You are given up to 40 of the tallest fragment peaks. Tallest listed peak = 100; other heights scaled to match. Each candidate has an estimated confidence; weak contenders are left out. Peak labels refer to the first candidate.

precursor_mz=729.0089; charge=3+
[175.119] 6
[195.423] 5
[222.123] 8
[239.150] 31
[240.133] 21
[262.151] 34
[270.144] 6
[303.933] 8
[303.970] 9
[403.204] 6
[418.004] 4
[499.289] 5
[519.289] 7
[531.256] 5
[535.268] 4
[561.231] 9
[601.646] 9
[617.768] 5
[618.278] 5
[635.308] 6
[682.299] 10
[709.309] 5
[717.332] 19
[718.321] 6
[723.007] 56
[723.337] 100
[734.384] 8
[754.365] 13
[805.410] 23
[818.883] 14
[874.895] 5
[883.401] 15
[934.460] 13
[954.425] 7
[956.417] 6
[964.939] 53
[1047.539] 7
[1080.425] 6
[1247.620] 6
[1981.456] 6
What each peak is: 175.119 is y1 | 239.150 is b2-18 | 240.133 is b2-17 | 262.151 is y2 | 519.289 is y4 | 531.256 is b4-18 | 561.231 is b9-17^2 | 617.768 is b10-17^2 | 635.308 is y11^2 | 682.299 is b11-17^2 | 723.007 is parent-18^3 | 723.337 is parent-17^3 | 734.384 is y6 | 754.365 is y13^2 | 805.410 is y7 | 818.883 is y14^2 | 874.895 is y15-17^2 | 883.401 is y15^2 | 934.460 is y8 | 956.417 is y16-17^2 | 964.939 is y16^2 | 1047.539 is y9
Ranked matches:
1. QKYEETHAELEASQKESR + a sodium ion in place of a proton (+21.982 Da) (site open), probability 0.90
Protein: Myosin-1 (Myh1, Q5SX40) | Taxon: Mus musculus | Neutral mass: 2184.005 Da

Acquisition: The sample comes from Mus musculus. The study examines brain proteome changes in a creatine transporter (Slc6a8) knockout mouse model of creatine transporter deficiency and the effect of intranasal dodecyl creatine ester treatment. Label-free proteomics was done on cortex, hippocampus, cerebellum, brain stem and muscle from wild-type, vehicle-treated knockout and treated knockout mice (8 per group). This run set holds vehicle-treated knockout and wild-type mice. Peptides were produced with trypsin as the protease. Precursors were fragmented using HCD; instrument: Q Exactive HF.